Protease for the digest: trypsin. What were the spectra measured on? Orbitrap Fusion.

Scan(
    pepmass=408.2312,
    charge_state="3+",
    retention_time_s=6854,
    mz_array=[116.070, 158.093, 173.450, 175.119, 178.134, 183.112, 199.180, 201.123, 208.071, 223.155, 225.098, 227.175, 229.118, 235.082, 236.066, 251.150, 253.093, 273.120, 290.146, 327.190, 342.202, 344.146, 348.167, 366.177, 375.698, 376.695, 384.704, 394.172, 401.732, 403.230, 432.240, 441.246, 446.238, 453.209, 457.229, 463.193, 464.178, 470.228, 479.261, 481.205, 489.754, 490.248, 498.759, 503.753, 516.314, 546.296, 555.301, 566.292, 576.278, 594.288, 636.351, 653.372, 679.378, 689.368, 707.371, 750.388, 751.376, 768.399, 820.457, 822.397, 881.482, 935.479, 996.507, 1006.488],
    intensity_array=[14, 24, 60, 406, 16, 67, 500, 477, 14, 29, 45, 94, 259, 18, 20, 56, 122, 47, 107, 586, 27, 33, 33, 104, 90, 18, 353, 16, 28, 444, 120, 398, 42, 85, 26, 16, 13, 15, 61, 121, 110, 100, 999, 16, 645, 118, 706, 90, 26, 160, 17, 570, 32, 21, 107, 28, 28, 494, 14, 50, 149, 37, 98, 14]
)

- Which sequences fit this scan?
  ILDLDHLLDR (0.99)

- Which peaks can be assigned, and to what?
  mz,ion
175.12,y1+
290.15,y2+
403.23,y3+
516.31,y4+
653.37,y5+
327.19,y5++
768.40,y6+
384.70,y6++
881.48,y7+
441.25,y7++
996.51,y8+
498.76,y8++
555.30,y9++
227.18,b2+
342.20,b3+
707.37,b6+
820.46,b7+
158.09,y1-NH3+
273.12,y2-NH3+
636.35,y5-NH3+
750.39,y6-H2O+
751.38,y6-NH3+
375.70,y6-H2O++
432.24,y7-H2O++
489.75,y8-H2O++
490.25,y8-NH3++
546.30,y9-H2O++
689.37,b6-H2O+
199.18,a2+
679.38,a6+
201.12,int LD-CO
223.16,int HL-CO
225.10,int DH-CO
229.12,int LD
251.15,int HL
253.09,int DH
344.15,int DLD
366.18,int LDH
457.23,int LDLD
479.26,int LDHL
481.21,int DLDH